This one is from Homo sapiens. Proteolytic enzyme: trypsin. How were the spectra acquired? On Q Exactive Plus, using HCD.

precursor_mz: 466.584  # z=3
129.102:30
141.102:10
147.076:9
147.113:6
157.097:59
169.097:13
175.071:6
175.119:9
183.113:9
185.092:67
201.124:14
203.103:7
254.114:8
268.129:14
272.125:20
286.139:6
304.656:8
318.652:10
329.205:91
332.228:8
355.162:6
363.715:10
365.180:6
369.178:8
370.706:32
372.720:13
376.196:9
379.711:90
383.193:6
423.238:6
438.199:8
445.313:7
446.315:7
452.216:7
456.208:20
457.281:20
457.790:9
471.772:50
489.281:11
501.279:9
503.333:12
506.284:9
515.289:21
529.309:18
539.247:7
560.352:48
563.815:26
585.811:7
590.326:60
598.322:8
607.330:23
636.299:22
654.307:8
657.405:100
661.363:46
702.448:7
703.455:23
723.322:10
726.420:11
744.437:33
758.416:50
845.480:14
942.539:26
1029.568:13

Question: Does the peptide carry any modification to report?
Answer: Modifications to report: none.

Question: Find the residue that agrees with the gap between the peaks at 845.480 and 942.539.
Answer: The difference is 97.059, which corresponds to proline (P), residue mass 97.053.

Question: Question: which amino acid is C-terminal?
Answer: Lysine, K.

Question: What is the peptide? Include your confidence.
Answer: SPSPSPTSPGSLRK - firm

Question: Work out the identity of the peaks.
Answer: 147.113 (y1) | 503.333 (y4) | 560.352 (y5) | 657.405 (y6) | 329.205 (y6^2+) | 744.437 (y7) | 372.720 (y7^2+) | 845.480 (y8) | 942.539 (y9) | 471.772 (y9^2+) | 1029.568 (y10) | 515.289 (y10^2+) | 563.815 (y11^2+) | 607.330 (y12^2+) | 185.092 (b2) | 272.125 (b3) | 369.178 (b4) | 456.208 (b5) | 654.307 (b7) | 129.102 (y1-18) | 726.420 (y7-18) | 363.715 (y7-18^2+) | 506.284 (y10-18^2+) | 598.322 (y12-18^2+) | 254.114 (b3-18) | 438.199 (b5-18) | 636.299 (b7-18) | 157.097 (a2) | 183.113 (int(SL-18)) | 201.124 (int(SL)) | 268.129 (int(SPT-18)) | 286.139 (int(SPT)) | 383.193 (int(PSPT))